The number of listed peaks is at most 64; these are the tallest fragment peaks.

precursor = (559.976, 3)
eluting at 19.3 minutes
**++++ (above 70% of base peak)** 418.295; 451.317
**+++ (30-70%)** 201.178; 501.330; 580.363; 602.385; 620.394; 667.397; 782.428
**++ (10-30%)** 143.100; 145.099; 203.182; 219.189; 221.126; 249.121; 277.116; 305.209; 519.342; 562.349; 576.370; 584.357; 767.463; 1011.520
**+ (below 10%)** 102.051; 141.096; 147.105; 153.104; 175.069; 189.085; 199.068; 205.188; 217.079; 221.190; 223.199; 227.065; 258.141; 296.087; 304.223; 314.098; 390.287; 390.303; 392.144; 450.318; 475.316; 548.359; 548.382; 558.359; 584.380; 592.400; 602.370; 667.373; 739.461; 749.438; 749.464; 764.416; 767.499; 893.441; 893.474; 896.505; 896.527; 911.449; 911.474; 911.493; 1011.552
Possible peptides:
1. (+304.21)-LTTFEDSEK(+304.21)	99%
Modifications: an iTRAQ 8-plex tag on the N-terminus and an iTRAQ 8-plex tag on K9 | Molecular formula: C60[13C]14H120N16[15N]2O25 | Theoretical neutral mass: 1676.9082 Da | Bond coverage: 8 of 8 | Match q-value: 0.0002 | Organism: Arachis hypogaea | Precursor neutral mass: 1676.906 Da | Residues the ladder does not order: none
Explained peaks: 277.116 is internal FE, 390.303 is a1, 392.144 is internal FED, 418.295 is b1, 451.317 is y1, 501.330 is b2-18, 519.342 is b2, 562.349 is y2-18, 580.363 is y2, 592.400 is a3, 602.385 is b3-18, 620.394 is b3, 667.397 is y3, 749.438 is b4-18, 764.416 is y4-18, 767.463 is b4, 782.428 is y4, 893.441 is y5-18, 896.505 is b5, 911.474 is y5, 1011.520 is b6

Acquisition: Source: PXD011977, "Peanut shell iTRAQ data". Material from Arachis hypogaea was analysed. Recorded for this sample: run type: fraction series; material: shell; extract: high-pH reversed-phase peptide fraction; itraq channels: mixed treatment conditions. Digest: trypsin. Spectra from TripleTOF 5600.